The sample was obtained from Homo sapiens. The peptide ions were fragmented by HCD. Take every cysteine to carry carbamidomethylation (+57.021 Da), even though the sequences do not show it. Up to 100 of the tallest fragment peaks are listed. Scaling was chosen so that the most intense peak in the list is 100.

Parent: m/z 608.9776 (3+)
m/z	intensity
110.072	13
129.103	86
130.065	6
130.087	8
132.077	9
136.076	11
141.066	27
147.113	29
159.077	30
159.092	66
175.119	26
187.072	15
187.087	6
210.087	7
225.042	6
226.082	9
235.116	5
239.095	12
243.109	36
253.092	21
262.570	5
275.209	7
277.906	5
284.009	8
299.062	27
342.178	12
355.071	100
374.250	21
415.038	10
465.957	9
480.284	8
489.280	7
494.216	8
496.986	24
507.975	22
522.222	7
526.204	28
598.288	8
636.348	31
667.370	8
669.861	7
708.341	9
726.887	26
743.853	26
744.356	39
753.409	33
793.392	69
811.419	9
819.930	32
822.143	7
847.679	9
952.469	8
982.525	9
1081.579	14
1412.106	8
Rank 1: GEWNEKVTQSDLYKK
Conf.: very high
Modified residues: none; Monoisotopic mass: 1823.9054 Da; Explained intensity: 35%; Bond coverage: 8 of 14; Protein: Tumor protein D54 (TPD52L2, O43399); Organism: Homo sapiens; Measured neutral mass: 1823.911 Da; Stretches of unproven order: G1-E2, E5-K6, T8-Q9, S10-Y13
Annotation:
129.103  y1-H2O
159.092  Imm-W
753.409  y6
819.930  y13++
159.077  a2
147.113  y1
726.887  y12++
187.072  b2
1081.579  y9
136.076  Imm-Y
982.525  y8
811.419  y13-NH3++
130.087  y1-NH3
669.861  y11++
275.209  y2